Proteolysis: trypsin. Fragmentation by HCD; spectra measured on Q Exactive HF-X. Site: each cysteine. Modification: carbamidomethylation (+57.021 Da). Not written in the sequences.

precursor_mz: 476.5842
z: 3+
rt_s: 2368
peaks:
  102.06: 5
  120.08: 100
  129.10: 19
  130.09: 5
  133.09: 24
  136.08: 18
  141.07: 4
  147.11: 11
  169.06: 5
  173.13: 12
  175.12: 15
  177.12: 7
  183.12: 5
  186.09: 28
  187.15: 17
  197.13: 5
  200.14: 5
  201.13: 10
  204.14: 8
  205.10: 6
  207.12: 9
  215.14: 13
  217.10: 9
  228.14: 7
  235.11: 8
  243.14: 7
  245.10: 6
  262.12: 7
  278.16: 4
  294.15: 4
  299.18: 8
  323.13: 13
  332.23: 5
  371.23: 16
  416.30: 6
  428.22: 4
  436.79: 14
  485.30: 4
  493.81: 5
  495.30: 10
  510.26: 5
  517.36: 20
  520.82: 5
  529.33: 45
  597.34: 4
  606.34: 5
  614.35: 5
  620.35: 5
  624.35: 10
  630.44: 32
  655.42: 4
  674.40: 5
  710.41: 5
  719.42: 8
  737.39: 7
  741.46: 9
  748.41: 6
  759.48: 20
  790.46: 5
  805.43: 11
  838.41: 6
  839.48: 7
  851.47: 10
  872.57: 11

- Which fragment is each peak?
  120.08: immonium F | 129.10: y1-H2O | 136.08: immonium Y | 147.11: y1 | 495.30: y4 | 624.35: y5 | 851.47: y7 | 719.42: y6-H2O | 204.14: y2 | 262.12: b2 | 245.10: b2-NH3 | 102.06: immonium E | 332.23: y3 | 130.09: y1-NH3

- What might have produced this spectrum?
  FNSDINLEYKGK
Conf.: 99%